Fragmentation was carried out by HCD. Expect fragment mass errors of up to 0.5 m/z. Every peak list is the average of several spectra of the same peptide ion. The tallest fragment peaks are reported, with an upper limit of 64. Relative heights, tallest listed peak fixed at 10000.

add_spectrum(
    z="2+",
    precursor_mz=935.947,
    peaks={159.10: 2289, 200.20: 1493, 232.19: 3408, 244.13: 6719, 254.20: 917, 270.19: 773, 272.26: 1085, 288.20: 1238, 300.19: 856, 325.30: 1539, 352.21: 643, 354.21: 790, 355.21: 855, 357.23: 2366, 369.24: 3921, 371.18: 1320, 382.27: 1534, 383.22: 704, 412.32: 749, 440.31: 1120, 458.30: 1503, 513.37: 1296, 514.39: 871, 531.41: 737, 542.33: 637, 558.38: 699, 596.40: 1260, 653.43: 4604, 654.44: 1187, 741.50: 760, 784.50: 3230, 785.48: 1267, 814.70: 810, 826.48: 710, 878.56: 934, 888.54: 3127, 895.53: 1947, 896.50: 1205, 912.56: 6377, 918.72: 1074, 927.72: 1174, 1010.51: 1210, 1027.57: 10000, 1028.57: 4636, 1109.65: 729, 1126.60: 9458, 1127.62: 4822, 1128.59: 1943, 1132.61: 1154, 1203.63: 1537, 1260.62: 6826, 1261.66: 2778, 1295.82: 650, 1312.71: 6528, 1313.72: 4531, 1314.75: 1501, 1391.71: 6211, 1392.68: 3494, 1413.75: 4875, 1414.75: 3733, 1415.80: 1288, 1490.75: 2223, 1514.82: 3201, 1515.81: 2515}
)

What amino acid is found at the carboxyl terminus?
Arginine (R).

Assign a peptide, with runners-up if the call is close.
DAGLTTWVDQMGNIHGR [0.99]

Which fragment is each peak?
232.19  y2
244.13  b3
352.21  y3-NH3
357.23  b4
369.24  y3
440.31  b5-H2O
458.30  b5
531.41  a6
542.33  b6-NH3
596.40  y5
653.43  y6
654.44  y6 M+1
784.50  y7
785.48  y7 M+1
814.70  y14++
826.48  b8-H2O
878.56  y16++
895.53  y8-NH3
896.50  y8-NH3 M+1
912.56  y8
1010.51  y9-NH3
1027.57  y9
1028.57  y9 M+1
1109.65  y10-NH3
1126.60  y10
1127.62  y10 M+1
1295.82  y11-NH3
1312.71  y11
1313.72  y11 M+1
1413.75  y12
1414.75  y12 M+1
1514.82  y13
1515.81  y13 M+1